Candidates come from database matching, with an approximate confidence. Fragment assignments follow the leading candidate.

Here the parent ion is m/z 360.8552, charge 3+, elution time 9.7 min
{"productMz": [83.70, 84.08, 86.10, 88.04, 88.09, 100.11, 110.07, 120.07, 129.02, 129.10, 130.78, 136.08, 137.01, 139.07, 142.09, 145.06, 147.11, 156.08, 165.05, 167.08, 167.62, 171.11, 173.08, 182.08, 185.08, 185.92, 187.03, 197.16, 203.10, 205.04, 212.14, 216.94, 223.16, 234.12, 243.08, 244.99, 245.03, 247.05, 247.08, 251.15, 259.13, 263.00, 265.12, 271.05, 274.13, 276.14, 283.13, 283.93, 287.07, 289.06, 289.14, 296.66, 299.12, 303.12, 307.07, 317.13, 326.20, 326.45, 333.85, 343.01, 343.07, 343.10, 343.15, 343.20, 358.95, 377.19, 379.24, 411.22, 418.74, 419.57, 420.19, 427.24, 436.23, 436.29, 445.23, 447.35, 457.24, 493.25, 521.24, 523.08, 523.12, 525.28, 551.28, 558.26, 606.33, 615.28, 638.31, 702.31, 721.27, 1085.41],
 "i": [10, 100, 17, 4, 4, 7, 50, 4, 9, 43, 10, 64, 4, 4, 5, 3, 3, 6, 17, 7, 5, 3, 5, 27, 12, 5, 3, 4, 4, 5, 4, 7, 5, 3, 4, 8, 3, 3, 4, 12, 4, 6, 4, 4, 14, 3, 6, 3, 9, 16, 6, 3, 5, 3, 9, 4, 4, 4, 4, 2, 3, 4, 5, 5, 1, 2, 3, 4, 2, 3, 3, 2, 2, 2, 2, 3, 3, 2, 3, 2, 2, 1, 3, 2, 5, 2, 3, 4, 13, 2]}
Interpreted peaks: {"182.08": "y1", "283.13": "y2", "411.22": "y3", "558.26": "y4", "615.28": "y5", "702.31": "y6", "420.19": "y7++", "379.24": "b3", "265.12": "y2-H2O", "551.28": "y5-CH4SO", "343.15": "y6-NH3++", "606.33": "b6-CH4SO", "377.19": "internal M[+15.9949]KT", "84.08": "K-NH3 immonium", "86.10": "L/I immonium", "110.07": "H immonium", "136.08": "Y immonium"}
Peptide candidates:
- KLHSGM[+15.9949]KTY (very high)
Formula: C47H77N13O14S | Mass error: +0.4 ppm | Intensity explained: 43% | Cleavages seen: 7 of 8 | Protein's organism: Homo sapiens | Neutral mass: 1079.544 Da | Residues whose order the peaks leave open: K1-L2

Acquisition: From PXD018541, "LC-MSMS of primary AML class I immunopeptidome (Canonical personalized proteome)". organism=Homo sapiens. Sample details: material: leukemic blasts; clinical group: acute myeloid leukemia; extract: MHC class I peptides. Take into account that no protease digestion was applied to these peptides. Instrument for these spectra: Q Exactive HF.